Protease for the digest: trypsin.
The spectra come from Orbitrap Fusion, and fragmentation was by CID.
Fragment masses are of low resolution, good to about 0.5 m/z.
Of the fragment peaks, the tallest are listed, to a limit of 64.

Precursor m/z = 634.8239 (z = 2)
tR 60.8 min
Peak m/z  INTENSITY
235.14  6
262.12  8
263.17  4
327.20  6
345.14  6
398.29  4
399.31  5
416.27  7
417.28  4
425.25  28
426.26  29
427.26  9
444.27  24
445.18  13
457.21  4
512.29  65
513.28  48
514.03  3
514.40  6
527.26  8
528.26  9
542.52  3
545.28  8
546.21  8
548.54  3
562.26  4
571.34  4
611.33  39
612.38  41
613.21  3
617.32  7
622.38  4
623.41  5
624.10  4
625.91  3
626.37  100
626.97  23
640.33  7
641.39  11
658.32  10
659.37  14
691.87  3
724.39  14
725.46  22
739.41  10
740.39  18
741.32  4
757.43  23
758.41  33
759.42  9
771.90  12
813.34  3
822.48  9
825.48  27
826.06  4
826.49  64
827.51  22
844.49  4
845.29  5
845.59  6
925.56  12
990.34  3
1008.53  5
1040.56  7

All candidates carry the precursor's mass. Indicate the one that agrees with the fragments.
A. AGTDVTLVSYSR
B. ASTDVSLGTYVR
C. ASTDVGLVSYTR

Final answer: A, AGTDVTLVSYSR.

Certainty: very high, 99%
What each peak is:
512.29	y4
826.49	b9-H2O
611.33	y5
426.26	b5-H2O
425.25	y3
825.48	y7
444.27	b5
757.43	b8
827.51	b9-H2O isotope
724.39	y6
658.32	b7
739.41	b8-H2O
427.26	b5-H2O isotope
262.12	y2
527.26	b6-H2O
545.28	b6
416.27	a5
640.33	b7-H2O
345.14	b4
327.20	b4-H2O
844.49	b9
625.91	precursor-H2O²⁺